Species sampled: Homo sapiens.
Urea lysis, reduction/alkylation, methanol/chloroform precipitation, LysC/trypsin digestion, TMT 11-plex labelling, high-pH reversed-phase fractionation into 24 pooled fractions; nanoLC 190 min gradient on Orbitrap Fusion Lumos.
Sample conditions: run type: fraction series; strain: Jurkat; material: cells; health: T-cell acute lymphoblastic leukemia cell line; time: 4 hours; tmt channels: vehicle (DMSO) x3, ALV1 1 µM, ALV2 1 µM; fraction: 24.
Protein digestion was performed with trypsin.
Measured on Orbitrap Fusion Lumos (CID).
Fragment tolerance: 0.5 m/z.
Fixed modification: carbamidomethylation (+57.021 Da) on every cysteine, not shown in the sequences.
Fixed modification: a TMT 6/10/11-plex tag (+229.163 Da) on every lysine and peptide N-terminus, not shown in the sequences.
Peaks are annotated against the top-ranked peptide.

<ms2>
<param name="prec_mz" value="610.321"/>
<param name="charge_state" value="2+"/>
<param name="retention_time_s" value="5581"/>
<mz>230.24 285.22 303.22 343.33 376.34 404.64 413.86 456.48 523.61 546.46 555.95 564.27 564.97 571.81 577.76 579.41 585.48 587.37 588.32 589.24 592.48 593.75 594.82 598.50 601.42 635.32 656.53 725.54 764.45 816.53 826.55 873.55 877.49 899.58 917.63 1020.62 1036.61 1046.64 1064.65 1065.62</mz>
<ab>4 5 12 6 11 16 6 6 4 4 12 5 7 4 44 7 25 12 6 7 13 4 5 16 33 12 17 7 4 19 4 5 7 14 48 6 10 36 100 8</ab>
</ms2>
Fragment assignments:
y(2)-H2O 285.22
y(2) 303.22
b(1) 343.33
b(2) 456.48
y(4) 564.27
b(3) 585.48
precursor-H2O++ 601.42
y(5) 635.32
b(4) 656.53
y(6) 764.45
b(5) 816.53
y(7) 877.49
b(6)-H2O 899.58
b(6) 917.63
a(7) 1036.61
b(7)-H2O 1046.64
b(7) 1064.65
b(7) 13C 1065.62
Proposed peptide: LLEACTFH (prob. 0.99)
Monoisotopic mass: 1218.6270 Da
Share of listed intensity explained: 64%
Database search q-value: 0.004
Precursor neutral mass: 1218.627 Da
Cleavage: one end was not made by the enzyme